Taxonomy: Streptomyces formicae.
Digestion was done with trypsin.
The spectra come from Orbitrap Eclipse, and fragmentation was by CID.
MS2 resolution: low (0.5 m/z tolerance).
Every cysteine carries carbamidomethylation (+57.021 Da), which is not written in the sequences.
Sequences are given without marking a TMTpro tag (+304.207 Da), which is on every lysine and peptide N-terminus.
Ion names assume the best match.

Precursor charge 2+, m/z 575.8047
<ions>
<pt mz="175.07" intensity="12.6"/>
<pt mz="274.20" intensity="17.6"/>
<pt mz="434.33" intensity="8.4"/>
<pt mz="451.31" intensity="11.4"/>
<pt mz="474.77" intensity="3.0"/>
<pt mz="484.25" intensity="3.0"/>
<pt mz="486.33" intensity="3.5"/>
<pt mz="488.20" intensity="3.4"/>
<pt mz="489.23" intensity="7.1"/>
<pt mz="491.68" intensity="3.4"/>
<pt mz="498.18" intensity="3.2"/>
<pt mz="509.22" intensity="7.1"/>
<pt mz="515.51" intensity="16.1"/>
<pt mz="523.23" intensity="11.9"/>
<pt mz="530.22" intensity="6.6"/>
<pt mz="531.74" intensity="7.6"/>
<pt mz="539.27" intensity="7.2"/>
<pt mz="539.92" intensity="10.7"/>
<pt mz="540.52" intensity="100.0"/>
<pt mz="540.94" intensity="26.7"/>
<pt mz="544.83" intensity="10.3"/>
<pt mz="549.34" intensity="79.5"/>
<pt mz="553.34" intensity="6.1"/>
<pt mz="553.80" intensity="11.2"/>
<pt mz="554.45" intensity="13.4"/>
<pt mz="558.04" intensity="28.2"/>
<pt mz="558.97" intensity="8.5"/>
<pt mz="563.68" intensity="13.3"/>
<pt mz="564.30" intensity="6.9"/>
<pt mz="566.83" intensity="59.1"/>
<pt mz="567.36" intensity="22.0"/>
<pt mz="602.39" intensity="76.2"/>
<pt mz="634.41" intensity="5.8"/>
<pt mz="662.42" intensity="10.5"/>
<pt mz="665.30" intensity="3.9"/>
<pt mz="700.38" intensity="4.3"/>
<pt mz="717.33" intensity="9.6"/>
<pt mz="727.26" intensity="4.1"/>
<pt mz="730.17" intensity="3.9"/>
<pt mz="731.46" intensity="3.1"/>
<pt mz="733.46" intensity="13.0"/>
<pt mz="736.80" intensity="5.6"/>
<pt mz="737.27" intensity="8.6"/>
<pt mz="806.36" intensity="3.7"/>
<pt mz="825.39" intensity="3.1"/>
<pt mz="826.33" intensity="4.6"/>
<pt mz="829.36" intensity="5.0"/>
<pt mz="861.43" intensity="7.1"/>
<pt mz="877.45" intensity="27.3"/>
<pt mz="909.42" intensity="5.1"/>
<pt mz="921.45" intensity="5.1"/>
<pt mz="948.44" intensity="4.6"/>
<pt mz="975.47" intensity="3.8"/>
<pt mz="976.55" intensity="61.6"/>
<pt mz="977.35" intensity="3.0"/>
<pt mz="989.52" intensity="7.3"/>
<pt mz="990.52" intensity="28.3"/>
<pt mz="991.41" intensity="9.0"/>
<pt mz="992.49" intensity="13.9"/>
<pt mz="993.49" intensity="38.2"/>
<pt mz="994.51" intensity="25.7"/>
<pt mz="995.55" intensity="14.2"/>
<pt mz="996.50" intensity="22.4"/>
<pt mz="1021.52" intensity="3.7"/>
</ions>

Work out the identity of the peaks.
175.07 y1 | 489.23 y4 | 602.39 y5 | 717.33 y6 | 434.33 b1 | 549.34 b2 | 662.42 b3 | 733.46 b4 | 861.43 b5 | 976.55 b6 | 700.38 y6-NH3 | 634.41 a3 | 566.83 parent-H2O²⁺

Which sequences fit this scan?
* EDLAQDR: firm, 99%